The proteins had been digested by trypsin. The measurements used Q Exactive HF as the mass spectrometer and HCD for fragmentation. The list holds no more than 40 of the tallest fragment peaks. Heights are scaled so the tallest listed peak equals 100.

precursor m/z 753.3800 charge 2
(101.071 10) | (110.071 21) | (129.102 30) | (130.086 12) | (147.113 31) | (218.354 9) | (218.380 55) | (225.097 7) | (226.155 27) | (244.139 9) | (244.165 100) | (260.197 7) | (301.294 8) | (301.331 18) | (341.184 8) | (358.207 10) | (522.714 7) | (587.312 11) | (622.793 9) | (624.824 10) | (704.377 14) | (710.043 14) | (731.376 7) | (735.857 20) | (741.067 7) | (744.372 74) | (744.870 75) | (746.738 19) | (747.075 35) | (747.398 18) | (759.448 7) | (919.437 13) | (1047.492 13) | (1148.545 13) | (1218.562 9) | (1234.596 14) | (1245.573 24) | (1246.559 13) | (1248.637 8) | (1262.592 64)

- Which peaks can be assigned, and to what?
  y2 at 244.165; prec-NH3++ at 744.870; prec-H2O++ at 744.372; b11 at 1262.592; y1 at 147.113; y1-H2O at 129.102; y2-H2O at 226.155; b11-NH3 at 1245.573; a11 at 1234.596; b7 at 919.437; b10 at 1148.545; b9 at 1047.492; y1-NH3 at 130.086; y6 at 587.312; y3 at 358.207; a1 at 101.071; y11++ at 624.824; b11-H2O++ at 622.793; y3-NH3 at 341.184; y11 at 1248.637

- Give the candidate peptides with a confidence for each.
  QEMNRLFGATNPK
Chance of being right: 99%

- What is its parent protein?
  N-alpha-acetyltransferase 15, NatA auxiliary subunit (Naa15, Q80UM3), residues 735 to 747.

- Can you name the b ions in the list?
  b7, b9, b10 and b11.

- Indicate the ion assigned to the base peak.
  Ion: y2. m/z: 244.165. Corresponds to the last 2 residues (PK), charge 1+.

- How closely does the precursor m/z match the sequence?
  We calculate m/z 753.3801, so the error is -0.1 ppm.